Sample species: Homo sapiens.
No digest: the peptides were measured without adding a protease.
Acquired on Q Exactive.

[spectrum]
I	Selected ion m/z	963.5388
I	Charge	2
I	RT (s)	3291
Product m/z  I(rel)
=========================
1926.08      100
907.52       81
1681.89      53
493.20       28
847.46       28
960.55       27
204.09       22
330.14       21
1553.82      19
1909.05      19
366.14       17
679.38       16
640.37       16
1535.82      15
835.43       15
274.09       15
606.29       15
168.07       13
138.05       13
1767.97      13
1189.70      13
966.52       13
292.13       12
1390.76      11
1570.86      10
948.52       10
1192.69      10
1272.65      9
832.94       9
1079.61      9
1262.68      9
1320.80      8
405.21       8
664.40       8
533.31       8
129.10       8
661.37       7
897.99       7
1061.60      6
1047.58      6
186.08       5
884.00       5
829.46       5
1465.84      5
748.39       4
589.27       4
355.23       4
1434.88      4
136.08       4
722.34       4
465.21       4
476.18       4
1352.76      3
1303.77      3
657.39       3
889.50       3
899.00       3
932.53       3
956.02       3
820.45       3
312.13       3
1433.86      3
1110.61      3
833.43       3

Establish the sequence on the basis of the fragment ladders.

The precursor, m/z 963.5388 with charge state 2+, has neutral mass 1925.063 Da.

y ladder, read from the C-terminal end, beginning with water plus a proton (19.018):
y? 664.40: +645.38 = residues not identified by this step
y? 966.52: +302.12 = residues not identified by this step
y? 1079.61: +113.09 = L/I
y? 1192.69: +113.08 = L/I
y? 1320.80: +128.11 = K
Last y ion to MH+: 605.27 = residues not identified by this step

b series, reading in from the N-terminus, initial value a proton (1.007):
b? 330.14: +329.13 = residues not identified by this step
b? 493.20: +163.06 = Y
b? 606.29: +113.09 = L/I
b? 847.46: +241.17 = a gap, perhaps K + L/I
b? 960.55: +113.09 = L/I
b? 1047.58: +87.03 = S
b? 1262.68: +215.10 = a gap, perhaps N + T, or Q + S
b? 1390.76: +128.08 = K
b? 1553.82: +163.06 = Y
b? 1681.89: +128.07 = Q
Spacing between the final b ion and MH+ minus water: 226.17 = a mass that would fit L/I + L/I

These steps get as far as <gap 329.13>YLKLLS<gap 215.10>KYQ<gap 226.17>, leaving the gaps open. L = Leu or Ile.

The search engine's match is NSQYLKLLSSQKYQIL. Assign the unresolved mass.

329.13 = NSQ (calculated 329.134)
215.10 = SQ (calculated 215.091)
226.17 = IL (calculated 226.168)
Whole peptide: calculated 1925.062 Da, measured 1925.063.

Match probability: 0.99
Assigned peaks: 664.40 y5, 966.52 y8, 1079.61 y9, 1192.69 y10, 1320.80 y11, 1433.86 y12, 330.14 b3, 493.20 b4, 606.29 b5, 847.46 b7, 960.55 b8, 1047.58 b9, 1262.68 b11, 1390.76 b12, 1553.82 b13, 1681.89 b14, 897.99 b15²⁺, 355.23 y3-H2O, 948.52 y8-H2O, 1061.60 y9-H2O, 312.13 b3-H2O, 476.18 b4-NH3, 829.46 b7-H2O, 1535.82 b13-H2O, 832.94 b14-NH3²⁺, 465.21 a4, 292.13 internal-QY, 405.21 internal-QYL, 533.31 internal-QYLK, 136.08 imm Y, 1434.88 y12+i